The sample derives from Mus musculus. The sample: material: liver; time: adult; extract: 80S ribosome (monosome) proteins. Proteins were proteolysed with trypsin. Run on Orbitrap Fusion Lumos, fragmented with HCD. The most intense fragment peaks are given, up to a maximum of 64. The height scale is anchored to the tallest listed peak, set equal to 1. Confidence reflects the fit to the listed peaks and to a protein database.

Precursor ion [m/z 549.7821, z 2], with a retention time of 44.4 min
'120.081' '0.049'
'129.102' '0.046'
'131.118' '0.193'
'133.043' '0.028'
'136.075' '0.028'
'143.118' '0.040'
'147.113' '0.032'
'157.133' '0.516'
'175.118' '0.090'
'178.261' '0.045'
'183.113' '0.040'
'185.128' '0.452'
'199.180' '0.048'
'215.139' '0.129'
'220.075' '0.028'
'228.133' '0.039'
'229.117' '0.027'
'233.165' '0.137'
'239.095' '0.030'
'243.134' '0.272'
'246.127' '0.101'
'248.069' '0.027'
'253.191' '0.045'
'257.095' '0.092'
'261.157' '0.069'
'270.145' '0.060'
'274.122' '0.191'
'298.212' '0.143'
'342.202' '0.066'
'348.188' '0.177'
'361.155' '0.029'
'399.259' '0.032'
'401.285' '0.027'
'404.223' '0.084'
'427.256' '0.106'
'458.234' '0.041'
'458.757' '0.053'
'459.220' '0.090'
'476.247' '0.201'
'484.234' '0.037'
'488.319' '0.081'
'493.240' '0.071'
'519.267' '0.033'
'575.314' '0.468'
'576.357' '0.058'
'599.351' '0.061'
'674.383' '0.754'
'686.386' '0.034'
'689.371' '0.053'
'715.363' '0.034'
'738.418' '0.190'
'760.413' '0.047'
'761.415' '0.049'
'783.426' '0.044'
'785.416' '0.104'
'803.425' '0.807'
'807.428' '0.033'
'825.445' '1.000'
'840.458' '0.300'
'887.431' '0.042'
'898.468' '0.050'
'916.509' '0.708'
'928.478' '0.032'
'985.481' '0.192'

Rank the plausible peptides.
  LC[+57.0215]SYSSIIR | 99%

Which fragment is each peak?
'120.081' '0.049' n/a
'129.102' '0.046' n/a
'131.118' '0.193' n/a
'133.043' '0.028' imm. C(cam)
'136.075' '0.028' imm. Y
'143.118' '0.040' n/a
'147.113' '0.032' n/a
'157.133' '0.516' n/a
'175.118' '0.090' y(1)
'178.261' '0.045' n/a
'183.113' '0.040' n/a
'185.128' '0.452' n/a
'199.180' '0.048' n/a
'215.139' '0.129' n/a
'220.075' '0.028' n/a
'228.133' '0.039' n/a
'229.117' '0.027' n/a
'233.165' '0.137' n/a
'239.095' '0.030' n/a
'243.134' '0.272' n/a
'246.127' '0.101' a(2)
'248.069' '0.027' n/a
'253.191' '0.045' n/a
'257.095' '0.092' n/a
'261.157' '0.069' n/a
'270.145' '0.060' n/a
'274.122' '0.191' b(2)
'298.212' '0.143' n/a
'342.202' '0.066' n/a
'348.188' '0.177' n/a
'361.155' '0.029' b(3)
'399.259' '0.032' n/a
'401.285' '0.027' y(3)
'404.223' '0.084' y(7)-H2O^2
'427.256' '0.106' n/a
'458.234' '0.041' n/a
'458.757' '0.053' n/a
'459.220' '0.090' n/a
'476.247' '0.201' n/a
'484.234' '0.037' y(8)-H2O^2
'488.319' '0.081' y(4)
'493.240' '0.071' y(8)^2
'519.267' '0.033' n/a
'575.314' '0.468' n/a
'576.357' '0.058' n/a
'599.351' '0.061' n/a
'674.383' '0.754' n/a
'686.386' '0.034' n/a
'689.371' '0.053' n/a
'715.363' '0.034' n/a
'738.418' '0.190' y(6)
'760.413' '0.047' n/a
'761.415' '0.049' n/a
'783.426' '0.044' n/a
'785.416' '0.104' n/a
'803.425' '0.807' n/a
'807.428' '0.033' y(7)-H2O
'825.445' '1.000' y(7)
'840.458' '0.300' n/a
'887.431' '0.042' n/a
'898.468' '0.050' n/a
'916.509' '0.708' n/a
'928.478' '0.032' n/a
'985.481' '0.192' y(8)